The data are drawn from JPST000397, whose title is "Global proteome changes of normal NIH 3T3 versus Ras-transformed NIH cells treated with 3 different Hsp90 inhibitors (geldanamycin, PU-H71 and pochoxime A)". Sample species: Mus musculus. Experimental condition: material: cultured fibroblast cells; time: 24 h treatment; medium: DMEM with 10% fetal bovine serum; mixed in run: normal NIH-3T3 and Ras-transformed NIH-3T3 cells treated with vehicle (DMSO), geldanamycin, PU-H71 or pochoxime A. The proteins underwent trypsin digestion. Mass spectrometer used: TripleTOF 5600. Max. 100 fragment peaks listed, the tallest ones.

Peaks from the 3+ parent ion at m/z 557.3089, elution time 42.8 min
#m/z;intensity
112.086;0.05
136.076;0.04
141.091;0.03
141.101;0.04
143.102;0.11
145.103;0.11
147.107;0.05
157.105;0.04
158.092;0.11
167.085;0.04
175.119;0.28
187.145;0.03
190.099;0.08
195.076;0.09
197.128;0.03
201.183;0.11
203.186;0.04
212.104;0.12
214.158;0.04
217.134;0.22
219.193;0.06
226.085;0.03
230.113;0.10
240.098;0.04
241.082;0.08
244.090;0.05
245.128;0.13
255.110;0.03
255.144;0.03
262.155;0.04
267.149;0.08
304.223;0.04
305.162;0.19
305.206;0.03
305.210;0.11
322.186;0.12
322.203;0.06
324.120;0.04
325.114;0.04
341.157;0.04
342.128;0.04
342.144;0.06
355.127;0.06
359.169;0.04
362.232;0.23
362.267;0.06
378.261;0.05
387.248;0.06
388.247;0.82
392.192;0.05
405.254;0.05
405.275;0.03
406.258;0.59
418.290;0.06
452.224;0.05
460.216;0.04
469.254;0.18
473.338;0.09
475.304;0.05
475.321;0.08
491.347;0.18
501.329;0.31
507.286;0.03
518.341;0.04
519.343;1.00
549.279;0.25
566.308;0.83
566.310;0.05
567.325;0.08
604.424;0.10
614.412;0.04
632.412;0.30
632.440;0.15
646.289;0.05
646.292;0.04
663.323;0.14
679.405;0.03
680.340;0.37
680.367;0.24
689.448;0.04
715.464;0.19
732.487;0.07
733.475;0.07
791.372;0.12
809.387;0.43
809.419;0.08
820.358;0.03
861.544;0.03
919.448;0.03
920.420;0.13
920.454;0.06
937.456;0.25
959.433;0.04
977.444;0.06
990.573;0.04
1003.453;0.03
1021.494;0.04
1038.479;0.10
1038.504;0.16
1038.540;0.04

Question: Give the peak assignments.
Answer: 175.119: y1; 322.186: y2; 469.254: y3; 566.308: y4; 680.340: y5; 809.387: y6; 937.456: y7; 1038.504: y8; 406.258: b1; 519.343: b2; 733.475: b4; 861.544: b5; 990.573: b6; 158.092: y1-NH3; 305.162: y2-NH3; 452.224: y3-NH3; 549.279: y4-NH3; 663.323: y5-NH3; 791.372: y6-H2O; 919.448: y7-H2O; 920.420: y7-NH3; 460.216: y7-H2O^2; 501.329: b2-H2O; 614.412: b3-H2O; 715.464: b4-H2O; 378.261: a1; 491.347: a2; 604.424: a3; 212.104: NP internal; 217.134: PF-CO internal; 230.113: TQ internal; 244.090: EN internal; 245.128: PF internal; 359.169: NPF internal; 112.086: imm R-NH3; 305.210: intact tag

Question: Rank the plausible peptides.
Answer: [+304.2054]-TLLTQENPFFR, probability 99%

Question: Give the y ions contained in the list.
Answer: y1, y2, y3, y4, y5, y6, y7 and y8.